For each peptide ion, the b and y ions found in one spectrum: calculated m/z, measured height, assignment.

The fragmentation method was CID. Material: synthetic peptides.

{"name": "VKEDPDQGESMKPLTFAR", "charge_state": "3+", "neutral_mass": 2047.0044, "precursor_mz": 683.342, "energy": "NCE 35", "mass_to_charge": [228.171, 352.708, 357.213, 393.224, 416.756, 472.240, 482.276, 494.272, 525.792, 569.293, 607.356, 608.761, 618.824, 672.809, 704.409, 740.367, 788.893, 812.378, 832.504, 846.406, 901.935, 910.928, 937.454, 963.544, 974.975, 998.443, 1050.576, 1216.515], "intensity": [40, 20, 40, 10, 20, 140, 10, 30, 60, 10, 20, 20, 40, 30, 330, 20, 969, 20, 40, 250, 230, 999, 20, 10, 30, 40, 20, 60], "ion": ["b_2", "y_6^2", "b_3", "y_3", "y_7^2", "b_4", "y_8^2", "y_4", "y_9^2", "b_5", "y_5", "b_11^2", "y_11^2", "b_12^2", "y_6", "y_13^2", "y_14^2", "b_7", "y_7", "y_15^2", "b_16^2", "y_16^2", "b_17^2", "y_8", "y_17^2", "b_9", "y_9", "b_11"]}

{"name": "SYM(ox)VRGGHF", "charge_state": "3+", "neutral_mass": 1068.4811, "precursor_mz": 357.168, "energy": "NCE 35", "mass_to_charge": [166.086, 251.103, 287.148, 327.157, 336.682, 398.138, 410.200, 417.188, 452.708, 491.732], "intensity": [30, 60, 40, 40, 160, 10, 999, 10, 50, 180], "ion": ["y_1", "b_2", "y_5^2", "b_5^2", "y_6^2", "b_3", "y_7^2", "y_4", "b_8^2", "y_8^2"]}

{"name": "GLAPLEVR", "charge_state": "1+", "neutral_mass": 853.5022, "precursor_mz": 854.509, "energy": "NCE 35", "mass_to_charge": [274.187, 339.203, 403.230, 452.287, 516.314, 581.329, 613.367, 680.398, 684.404, 797.488], "intensity": [999, 60, 75, 164, 30, 298, 835, 239, 328, 89], "ion": ["y_2", "b_4", "y_3", "b_5", "y_4", "b_6", "y_5", "b_7", "y_6", "y_7"]}

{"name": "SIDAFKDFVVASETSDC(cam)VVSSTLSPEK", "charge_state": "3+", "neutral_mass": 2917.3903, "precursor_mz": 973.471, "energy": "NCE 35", "mass_to_charge": [373.208, 460.240, 512.261, 523.790, 534.256, 573.324, 597.314, 603.805, 661.319, 662.351, 674.372, 704.835, 705.351, 755.359, 755.875, 761.404, 777.378, 799.391, 819.880, 848.436, 856.904, 863.396, 898.915, 924.446, 936.920, 947.504, 948.449, 986.454, 997.983, 1023.515, 1035.988, 1046.573, 1071.517, 1079.504, 1122.583, 1129.031, 1173.544, 1193.078, 1193.620, 1206.604, 1230.086, 1266.612, 1273.602, 1280.652, 1302.131, 1321.630, 1359.644, 1386.650, 1408.662, 1409.695, 1509.710, 1510.742, 1597.774, 1638.753], "intensity": [330, 310, 20, 10, 20, 50, 30, 10, 20, 10, 110, 10, 40, 40, 30, 220, 30, 40, 20, 410, 60, 60, 30, 50, 120, 210, 130, 20, 20, 100, 220, 70, 60, 160, 150, 30, 20, 20, 130, 90, 509, 40, 999, 50, 20, 50, 20, 80, 40, 60, 30, 30, 20, 10], "ion": ["y_3", "y_4", "b_9^2", "y_10^2", "b_5", "y_5", "b_11^2", "y_11^2", "y_12^2", "b_6", "y_6", "y_13^2", "b_13^2", "y_14^2", "b_14^2", "y_7", "b_7", "b_15^2", "y_15^2", "y_8", "b_16^2", "y_16^2", "y_17^2", "b_8", "b_17^2", "y_9", "y_18^2", "b_18^2", "y_19^2", "b_9", "b_19^2", "y_10", "y_20^2", "b_20^2", "b_10", "y_21^2", "b_22^2", "y_22^2", "b_11", "y_11", "b_23^2", "y_23^2", "b_24^2", "b_12", "y_24^2", "y_12", "y_25^2", "b_26^2", "y_13", "b_13", "y_14", "b_14", "b_15", "y_15"]}

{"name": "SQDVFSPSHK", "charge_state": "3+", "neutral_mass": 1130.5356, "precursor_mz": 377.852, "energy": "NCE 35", "mass_to_charge": [147.113, 216.098, 234.632, 278.148, 331.125, 351.682, 401.216, 430.193, 458.730, 468.257, 493.222, 522.759, 555.289, 577.262, 664.294, 702.357], "intensity": [20, 270, 160, 130, 50, 110, 110, 100, 999, 370, 20, 70, 130, 140, 20, 100], "ion": ["y_1", "b_2", "y_4^2", "y_5^2", "b_3", "y_6^2", "y_7^2", "b_4", "y_8^2", "y_4", "b_9^2", "y_9^2", "y_5", "b_5", "b_6", "y_6"]}

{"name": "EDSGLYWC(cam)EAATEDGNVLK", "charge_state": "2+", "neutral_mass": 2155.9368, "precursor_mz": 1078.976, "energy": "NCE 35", "mass_to_charge": [359.265, 473.308, 502.214, 530.330, 573.786, 645.357, 653.801, 665.278, 746.840, 774.399, 828.372, 851.357, 875.447, 884.914, 913.425, 946.484, 956.941, 1011.388, 1014.454, 1017.521, 1140.430, 1146.564, 1211.467, 1282.505, 1306.594, 1383.552, 1492.674, 1512.595, 1627.622, 1655.737, 1768.821, 1798.686, 1897.755], "intensity": [20, 120, 80, 160, 20, 210, 20, 170, 40, 280, 60, 230, 739, 40, 40, 619, 80, 170, 100, 450, 120, 400, 170, 270, 969, 100, 999, 50, 50, 370, 10, 30, 40], "ion": ["y_3", "y_4", "b_5", "y_5", "y_11^2", "y_6", "y_12^2", "b_6", "y_13^2", "y_7", "y_14^2", "b_7", "y_8", "y_15^2", "y_16^2", "y_9", "y_17^2", "b_8", "y_18^2", "y_10", "b_9", "y_11", "b_10", "b_11", "y_12", "b_12", "y_13", "b_13", "b_14", "y_14", "y_15", "b_16", "b_17"]}

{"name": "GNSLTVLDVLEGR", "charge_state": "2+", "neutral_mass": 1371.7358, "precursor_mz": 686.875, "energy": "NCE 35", "mass_to_charge": [232.140, 259.104, 344.685, 361.183, 372.188, 401.227, 473.235, 474.267, 557.827, 572.304, 573.336, 601.343, 658.364, 800.415, 801.446, 899.483, 900.515, 1001.563, 1012.567, 1114.647, 1141.610, 1198.631, 1201.679], "intensity": [220, 40, 30, 529, 50, 10, 120, 430, 50, 200, 390, 60, 160, 120, 999, 230, 559, 689, 320, 110, 240, 40, 50], "ion": ["y_2", "b_3", "y_6^2", "y_3", "b_4", "y_7^2", "b_5", "y_4", "y_10^2", "b_6", "y_5", "y_11^2", "y_12^2", "b_8", "y_7", "b_9", "y_8", "y_9", "b_10", "y_10", "b_11", "b_12", "y_11"]}

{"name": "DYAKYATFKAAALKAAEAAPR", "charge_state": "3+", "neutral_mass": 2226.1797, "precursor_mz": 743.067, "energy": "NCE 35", "mass_to_charge": [272.172, 279.098, 343.209, 350.135, 407.193, 414.246, 478.230, 499.293, 534.812, 543.289, 544.774, 570.330, 580.293, 614.326, 615.811, 634.378, 641.293, 651.330, 685.363, 707.872, 712.330, 758.436, 771.919, 793.954, 807.438, 813.378, 842.956, 875.486, 907.478, 926.542, 939.533, 942.996, 960.446, 975.052, 978.515, 997.579, 1027.041, 1068.616, 1088.541, 1139.653, 1159.578, 1230.615, 1301.652, 1414.737], "intensity": [30, 50, 40, 40, 40, 160, 20, 20, 10, 100, 30, 60, 10, 240, 80, 50, 100, 100, 619, 70, 80, 120, 200, 430, 150, 290, 110, 999, 170, 120, 200, 50, 40, 150, 100, 70, 10, 60, 20, 60, 10, 10, 20, 30], "ion": ["y_2", "b_2", "y_3", "b_3", "b_7^2", "y_4", "b_4", "y_10^2", "y_11^2", "y_5", "b_9^2", "y_12^2", "b_10^2", "y_6", "b_11^2", "y_13^2", "b_5", "b_12^2", "y_7", "b_13^2", "b_6", "y_15^2", "b_14^2", "y_16^2", "b_15^2", "b_7", "b_16^2", "y_17^2", "b_17^2", "y_9", "y_18^2", "b_18^2", "b_8", "y_19^2", "b_19^2", "y_10", "b_20^2", "y_11", "b_9", "y_12", "b_10", "b_11", "b_12", "b_13"]}

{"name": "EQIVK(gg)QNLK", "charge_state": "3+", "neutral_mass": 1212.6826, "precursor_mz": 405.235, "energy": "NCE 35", "mass_to_charge": [147.113, 260.197, 356.703, 371.193, 372.722, 374.240, 422.256, 470.261, 478.798, 502.298], "intensity": [10, 30, 10, 20, 999, 60, 200, 20, 80, 140], "ion": ["y_1", "y_2", "b_5^2", "b_3", "y_5^2", "y_3", "y_6^2", "b_4", "y_7^2", "y_4"]}

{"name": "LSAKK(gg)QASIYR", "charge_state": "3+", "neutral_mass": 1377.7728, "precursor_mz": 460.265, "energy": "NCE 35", "mass_to_charge": [201.123, 321.700, 338.182, 385.730, 421.248, 451.266, 464.764, 490.270, 521.306, 538.298, 554.317, 589.836, 609.336, 633.352, 642.393, 737.394], "intensity": [80, 10, 40, 50, 90, 60, 20, 30, 20, 200, 100, 999, 130, 819, 20, 10], "ion": ["b_2", "b_5^2", "y_2", "b_6^2", "b_7^2", "y_3", "b_8^2", "y_7^2", "b_9^2", "y_4", "y_8^2", "y_9^2", "y_5", "y_10^2", "b_5", "y_6"]}